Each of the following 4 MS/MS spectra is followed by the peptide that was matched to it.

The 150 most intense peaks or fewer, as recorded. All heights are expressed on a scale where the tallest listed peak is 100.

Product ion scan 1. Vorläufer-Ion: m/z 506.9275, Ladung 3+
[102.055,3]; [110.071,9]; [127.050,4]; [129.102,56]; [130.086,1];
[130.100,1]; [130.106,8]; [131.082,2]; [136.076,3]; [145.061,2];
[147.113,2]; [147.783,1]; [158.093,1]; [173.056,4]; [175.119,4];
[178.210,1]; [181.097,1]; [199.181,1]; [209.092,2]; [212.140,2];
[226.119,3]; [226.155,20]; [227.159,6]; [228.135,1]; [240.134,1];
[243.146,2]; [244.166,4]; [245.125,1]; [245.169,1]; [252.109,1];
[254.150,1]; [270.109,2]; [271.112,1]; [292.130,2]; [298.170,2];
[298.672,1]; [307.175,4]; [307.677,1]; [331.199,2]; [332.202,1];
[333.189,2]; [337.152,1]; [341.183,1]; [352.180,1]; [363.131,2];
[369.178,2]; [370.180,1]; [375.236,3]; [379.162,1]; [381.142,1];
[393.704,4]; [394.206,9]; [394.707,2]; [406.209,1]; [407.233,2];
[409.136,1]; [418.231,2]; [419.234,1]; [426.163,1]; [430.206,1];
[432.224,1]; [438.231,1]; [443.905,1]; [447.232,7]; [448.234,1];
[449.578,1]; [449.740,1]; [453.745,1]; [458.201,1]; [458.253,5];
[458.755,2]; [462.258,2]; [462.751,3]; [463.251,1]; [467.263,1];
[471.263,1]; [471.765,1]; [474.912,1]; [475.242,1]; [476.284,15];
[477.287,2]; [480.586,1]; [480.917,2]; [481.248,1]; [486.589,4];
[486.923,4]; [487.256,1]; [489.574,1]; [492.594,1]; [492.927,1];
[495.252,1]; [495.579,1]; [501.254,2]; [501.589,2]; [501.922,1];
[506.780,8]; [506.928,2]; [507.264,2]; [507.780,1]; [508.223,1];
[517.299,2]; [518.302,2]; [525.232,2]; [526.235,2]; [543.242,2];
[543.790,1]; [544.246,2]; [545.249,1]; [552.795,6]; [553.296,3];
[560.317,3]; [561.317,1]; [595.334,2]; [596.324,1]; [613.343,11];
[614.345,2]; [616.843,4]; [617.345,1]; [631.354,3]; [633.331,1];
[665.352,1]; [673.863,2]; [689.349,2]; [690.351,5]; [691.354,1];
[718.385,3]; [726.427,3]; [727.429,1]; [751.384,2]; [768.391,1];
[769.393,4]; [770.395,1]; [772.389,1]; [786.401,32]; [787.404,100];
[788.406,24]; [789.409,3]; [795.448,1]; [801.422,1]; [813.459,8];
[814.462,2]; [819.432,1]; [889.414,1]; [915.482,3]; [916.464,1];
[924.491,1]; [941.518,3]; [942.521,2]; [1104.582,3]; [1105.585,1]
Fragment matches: 175.119 [y1+ +R], 375.236 [y3+ +TV], 476.284 [y4+ +T], 613.343 [y5+ +H], 307.175 [y5++], 726.427 [y6+ +L], 813.459 [y7+ +S], 407.233 [y7++], 941.518 [y8+ +Q], 471.263 [y8++], 1104.582 [y9+ +Y], 552.795 [y9++], 616.843 [y10++ +K], 673.863 [y11++ +N], 449.578 [y11+++], 158.093 [y1-NH3+], 595.334 [y5-H2O+], 298.170 [y5-H2O++], 795.448 [y7-H2O+], 924.491 [y8-NH3+], 462.258 [y8-H2O++], 462.751 [y8-NH3++], 543.790 [y9-H2O++], 665.352 [y11-NH3++], 379.162 [internal YQS], 406.209 [internal NKY], 507.264 [internal KYQS], 102.055 [E immonium], 110.071 [H immonium], 136.076 [Y immonium], 298.672 [y5-H2O++ M+1], 307.677 [y5++ M+1], 463.251 [y8-NH3++ M+1], 471.765 [y8++ M+1], 477.287 [y4+ M+1], 553.296 [y9++ M+1], 614.345 [y5+ M+1], 617.345 [y10++ M+1], 727.429 [y6+ M+1], 814.462 [y7+ M+1], 942.521 [y8+ M+1], 1105.585 [y9+ M+1]
Candidates, best first:
#1 (ac)-ENKYQSLHTTVR picked at isotope +1 (0.90)
Mods: acetylation on the N-terminus

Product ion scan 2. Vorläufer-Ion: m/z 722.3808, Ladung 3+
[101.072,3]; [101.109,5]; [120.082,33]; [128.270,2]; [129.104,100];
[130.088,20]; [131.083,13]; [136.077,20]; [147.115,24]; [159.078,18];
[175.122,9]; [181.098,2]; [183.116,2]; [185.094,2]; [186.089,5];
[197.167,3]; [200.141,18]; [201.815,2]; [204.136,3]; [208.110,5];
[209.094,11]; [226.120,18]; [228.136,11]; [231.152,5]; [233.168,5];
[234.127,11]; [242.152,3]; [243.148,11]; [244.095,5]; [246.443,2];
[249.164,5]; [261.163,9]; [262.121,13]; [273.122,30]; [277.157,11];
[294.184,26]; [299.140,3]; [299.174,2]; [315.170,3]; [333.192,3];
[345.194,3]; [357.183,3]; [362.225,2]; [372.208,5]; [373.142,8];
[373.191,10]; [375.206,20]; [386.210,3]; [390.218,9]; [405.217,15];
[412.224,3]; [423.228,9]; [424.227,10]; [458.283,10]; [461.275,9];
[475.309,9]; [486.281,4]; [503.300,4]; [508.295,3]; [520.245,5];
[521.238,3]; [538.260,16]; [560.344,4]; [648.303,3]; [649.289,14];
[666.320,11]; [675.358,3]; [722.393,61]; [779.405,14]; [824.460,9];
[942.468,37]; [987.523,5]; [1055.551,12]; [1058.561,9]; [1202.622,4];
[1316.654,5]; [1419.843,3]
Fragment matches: 147.115 [y1+ +K], 294.184 [y2+ +F], 423.228 [y3+ +E], 538.260 [y4+ +D], 666.320 [y5+ +Q], 779.405 [y6+ +L], 942.468 [y7+ +Y], 1055.551 [y8+ +I], 1202.622 [y9+ +F], 1316.654 [y10+ +N], 129.104 [y1-H2O+], 130.088 [y1-NH3+], 277.157 [y2-NH3+], 405.217 [y3-H2O+], 520.245 [y4-H2O+], 648.303 [y5-H2O+], 649.289 [y5-NH3+], 357.183 [internal LQD], 373.142 [internal QDE], 375.206 [internal NFI], 390.218 [internal KNF], 424.227 [internal FIY], 503.300 [internal KNFI], 101.072 [Q immonium], 101.109 [K immonium], 120.082 [F immonium], 136.077 [Y immonium]
Candidates, best first:
#1 (ac)-TSFSVRKNFIYLQDEFK picked at isotope +1 (0.95)
Mods: acetylation on the N-terminus

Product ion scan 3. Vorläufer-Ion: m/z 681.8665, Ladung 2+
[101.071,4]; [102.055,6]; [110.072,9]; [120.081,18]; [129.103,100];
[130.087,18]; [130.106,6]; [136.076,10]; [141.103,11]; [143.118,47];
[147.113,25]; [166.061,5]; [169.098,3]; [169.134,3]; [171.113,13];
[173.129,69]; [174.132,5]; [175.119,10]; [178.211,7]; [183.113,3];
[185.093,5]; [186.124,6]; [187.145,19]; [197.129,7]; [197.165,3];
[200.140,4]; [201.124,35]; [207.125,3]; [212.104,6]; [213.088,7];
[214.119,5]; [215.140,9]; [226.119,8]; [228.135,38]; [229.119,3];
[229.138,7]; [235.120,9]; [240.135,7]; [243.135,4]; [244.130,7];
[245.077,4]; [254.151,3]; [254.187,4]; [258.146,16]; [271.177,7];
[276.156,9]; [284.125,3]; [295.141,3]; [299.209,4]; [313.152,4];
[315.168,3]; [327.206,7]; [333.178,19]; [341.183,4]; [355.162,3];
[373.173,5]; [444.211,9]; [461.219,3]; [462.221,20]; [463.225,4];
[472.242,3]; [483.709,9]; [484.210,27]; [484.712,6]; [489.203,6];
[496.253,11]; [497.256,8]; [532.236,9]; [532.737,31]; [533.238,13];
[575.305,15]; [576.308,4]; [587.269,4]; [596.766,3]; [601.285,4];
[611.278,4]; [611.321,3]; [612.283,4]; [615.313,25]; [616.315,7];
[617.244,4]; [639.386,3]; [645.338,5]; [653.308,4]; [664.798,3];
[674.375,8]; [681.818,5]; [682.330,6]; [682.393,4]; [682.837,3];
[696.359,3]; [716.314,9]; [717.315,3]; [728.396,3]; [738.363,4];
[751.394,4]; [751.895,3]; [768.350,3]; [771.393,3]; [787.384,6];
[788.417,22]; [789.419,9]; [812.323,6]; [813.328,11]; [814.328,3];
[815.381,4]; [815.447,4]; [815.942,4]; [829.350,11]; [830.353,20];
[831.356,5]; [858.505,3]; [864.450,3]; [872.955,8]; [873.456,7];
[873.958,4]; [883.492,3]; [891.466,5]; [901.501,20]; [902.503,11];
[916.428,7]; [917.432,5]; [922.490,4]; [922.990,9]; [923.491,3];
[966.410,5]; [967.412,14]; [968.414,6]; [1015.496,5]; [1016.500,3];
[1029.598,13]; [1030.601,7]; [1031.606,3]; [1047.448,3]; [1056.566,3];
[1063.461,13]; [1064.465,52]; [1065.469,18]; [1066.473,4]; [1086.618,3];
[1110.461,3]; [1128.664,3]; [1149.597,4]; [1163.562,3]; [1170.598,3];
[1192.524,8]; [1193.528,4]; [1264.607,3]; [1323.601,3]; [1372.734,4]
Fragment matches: 674.375 [y6+], 1029.598 [y9+ +QIN], 171.113 [b1+ +(ac)-K], 462.221 [b3+ +YQ], 575.305 [b4+ +I], 788.417 [b6+ +NV], 901.501 [b7+ +I], 1128.664 [b9+ +NI], 444.211 [b3-H2O+], 771.393 [b6-NH3+], 883.492 [b7-H2O+], 143.118 [a1+], 101.071 [Q immonium], 136.076 [Y immonium], 463.225 [b3+ M+1], 576.308 [b4+ M+1], 789.419 [b6+ M+1], 902.503 [b7+ M+1], 1030.601 [y9+ M+1], 1031.606 [y9+ M+2]
Candidates, best first:
#1 (ac)-KYQINVINITD (0.99)
Mods: acetylation on the N-terminus

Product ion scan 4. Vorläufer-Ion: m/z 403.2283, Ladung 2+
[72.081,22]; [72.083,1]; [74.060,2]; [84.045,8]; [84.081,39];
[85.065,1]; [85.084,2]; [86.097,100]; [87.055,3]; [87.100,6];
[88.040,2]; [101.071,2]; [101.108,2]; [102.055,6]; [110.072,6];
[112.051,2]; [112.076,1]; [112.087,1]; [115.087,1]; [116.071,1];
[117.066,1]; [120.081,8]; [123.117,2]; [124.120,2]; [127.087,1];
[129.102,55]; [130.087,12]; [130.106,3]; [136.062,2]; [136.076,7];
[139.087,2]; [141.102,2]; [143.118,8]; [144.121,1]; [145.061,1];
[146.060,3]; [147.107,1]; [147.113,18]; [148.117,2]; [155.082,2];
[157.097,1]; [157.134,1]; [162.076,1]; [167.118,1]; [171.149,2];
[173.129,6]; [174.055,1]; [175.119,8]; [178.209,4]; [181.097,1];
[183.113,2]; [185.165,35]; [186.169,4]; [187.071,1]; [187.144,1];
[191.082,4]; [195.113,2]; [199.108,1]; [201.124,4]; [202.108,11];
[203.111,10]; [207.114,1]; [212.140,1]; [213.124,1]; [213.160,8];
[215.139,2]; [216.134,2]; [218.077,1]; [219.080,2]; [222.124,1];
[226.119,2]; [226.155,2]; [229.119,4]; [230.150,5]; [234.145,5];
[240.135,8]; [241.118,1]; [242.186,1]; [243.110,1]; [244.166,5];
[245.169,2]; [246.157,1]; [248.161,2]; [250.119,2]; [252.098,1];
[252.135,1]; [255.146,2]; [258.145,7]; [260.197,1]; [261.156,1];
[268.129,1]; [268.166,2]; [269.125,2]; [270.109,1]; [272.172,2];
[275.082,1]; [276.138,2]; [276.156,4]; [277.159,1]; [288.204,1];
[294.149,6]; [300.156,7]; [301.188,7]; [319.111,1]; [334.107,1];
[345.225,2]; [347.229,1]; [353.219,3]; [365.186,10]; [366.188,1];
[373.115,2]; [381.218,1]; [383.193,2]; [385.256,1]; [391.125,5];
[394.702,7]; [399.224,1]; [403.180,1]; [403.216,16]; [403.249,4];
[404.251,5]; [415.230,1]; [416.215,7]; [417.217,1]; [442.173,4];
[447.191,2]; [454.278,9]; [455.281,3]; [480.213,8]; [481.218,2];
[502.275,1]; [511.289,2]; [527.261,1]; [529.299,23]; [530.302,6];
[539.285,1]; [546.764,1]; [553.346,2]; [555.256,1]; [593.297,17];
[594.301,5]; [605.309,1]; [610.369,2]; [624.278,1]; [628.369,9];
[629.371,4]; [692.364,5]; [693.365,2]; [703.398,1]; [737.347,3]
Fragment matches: 147.113 [y1+ +K], 294.149 [y2+ +M(ox)], 365.186 [y3+ +A], 480.213 [y4+ +D], 593.297 [y5+ +I], 692.364 [y6+ +V], 213.160 [b2+ +IV], 129.102 [y1-H2O+], 130.087 [y1-NH3+], 230.150 [y2-CH4SO+], 276.138 [y2-H2O+], 301.188 [y3-CH4SO+], 416.215 [y4-CH4SO+], 529.299 [y5-CH4SO+], 628.369 [y6-CH4SO+], 185.165 [a2+], 300.156 [internal IDA], 334.107 [internal DAM(ox)], 399.224 [internal VIDA], 447.191 [internal IDAM(ox)], 72.081 [V immonium], 84.081 [K-NH3 immonium], 86.097 [L/I immonium], 88.040 [D immonium], 101.108 [K immonium], 85.084 [K-NH3 immonium M+1], 87.100 [L/I immonium M+1], 130.106 [y1-H2O+ M+1], 148.117 [y1+ M+1], 186.169 [a2+ M+1], 366.188 [y3+ M+1], 417.217 [y4-CH4SO+ M+1], 481.218 [y4+ M+1], 530.302 [y5-CH4SO+ M+1], 594.301 [y5+ M+1], 629.371 [y6-CH4SO+ M+1], 693.365 [y6+ M+1]
Candidates, best first:
#1 IVIDAM(ox)K (0.99)
Mods: oxidation on M6

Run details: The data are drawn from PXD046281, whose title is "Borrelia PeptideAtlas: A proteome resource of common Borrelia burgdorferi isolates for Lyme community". Derived from Borreliella burgdorferi. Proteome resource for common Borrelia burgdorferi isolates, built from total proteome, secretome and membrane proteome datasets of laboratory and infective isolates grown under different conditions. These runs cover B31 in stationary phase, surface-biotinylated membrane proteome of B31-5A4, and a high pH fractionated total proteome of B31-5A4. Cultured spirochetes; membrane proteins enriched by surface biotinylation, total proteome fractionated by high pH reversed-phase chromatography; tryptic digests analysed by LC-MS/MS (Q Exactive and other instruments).